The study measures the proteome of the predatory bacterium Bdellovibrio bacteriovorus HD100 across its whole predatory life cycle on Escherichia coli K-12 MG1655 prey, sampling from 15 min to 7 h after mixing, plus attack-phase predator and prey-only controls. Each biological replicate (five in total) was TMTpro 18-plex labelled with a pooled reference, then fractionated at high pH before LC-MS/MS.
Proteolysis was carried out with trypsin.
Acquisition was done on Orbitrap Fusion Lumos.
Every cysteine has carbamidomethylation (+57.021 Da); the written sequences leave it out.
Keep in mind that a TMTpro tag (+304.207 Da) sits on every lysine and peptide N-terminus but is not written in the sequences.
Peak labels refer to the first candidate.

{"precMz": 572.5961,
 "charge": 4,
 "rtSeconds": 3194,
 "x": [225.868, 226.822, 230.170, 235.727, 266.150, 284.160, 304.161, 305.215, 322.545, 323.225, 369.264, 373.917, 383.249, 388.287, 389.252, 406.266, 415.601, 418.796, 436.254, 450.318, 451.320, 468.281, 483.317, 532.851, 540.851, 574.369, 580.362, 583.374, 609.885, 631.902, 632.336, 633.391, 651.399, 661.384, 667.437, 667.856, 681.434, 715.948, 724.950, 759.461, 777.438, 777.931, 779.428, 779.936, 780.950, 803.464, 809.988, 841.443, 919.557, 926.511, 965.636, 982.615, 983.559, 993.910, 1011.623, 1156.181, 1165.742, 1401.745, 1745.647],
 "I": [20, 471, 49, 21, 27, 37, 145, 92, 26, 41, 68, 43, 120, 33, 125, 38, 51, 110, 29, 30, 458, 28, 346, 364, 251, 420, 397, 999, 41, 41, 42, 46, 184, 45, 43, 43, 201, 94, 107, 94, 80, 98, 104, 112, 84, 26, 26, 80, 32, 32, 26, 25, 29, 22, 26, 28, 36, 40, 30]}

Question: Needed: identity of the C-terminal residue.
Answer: The residue is lysine (K).

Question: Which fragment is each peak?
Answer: 451.320 y1 | 580.362 y2 | 651.399 y3 | 926.511 y6 | 369.264 b1(2+) | 418.796 b2(2+) | 965.636 b3 | 483.317 b3(2+) | 532.851 b4(2+) | 1165.742 b5 | 583.374 b5(2+) | 631.902 b6(2+) | 681.434 b7(2+) | 724.950 b8(2+) | 633.391 y3-18 | 574.369 b5-18(2+) | 715.948 b8-18(2+) | 759.461 b9-18(2+) | 809.988 b10-18(2+) | 266.150 int. PVS-18 | 284.160 int. PVS | 305.215 cleaved tag

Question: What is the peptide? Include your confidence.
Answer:
1. KVEVTPVSSTAEK (0.99)

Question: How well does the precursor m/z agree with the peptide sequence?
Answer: Theoretical m/z 572.5977; mass error -2.8 ppm.

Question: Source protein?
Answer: DEAD-box ATP-dependent RNA helicase RhpA (rhlE, Q6MR64), residues 209 to 221.

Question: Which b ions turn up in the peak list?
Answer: b1, b2, b3, b4, b5, b6, b7 and b8.

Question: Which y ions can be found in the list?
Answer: y1, y2, y3 and y6.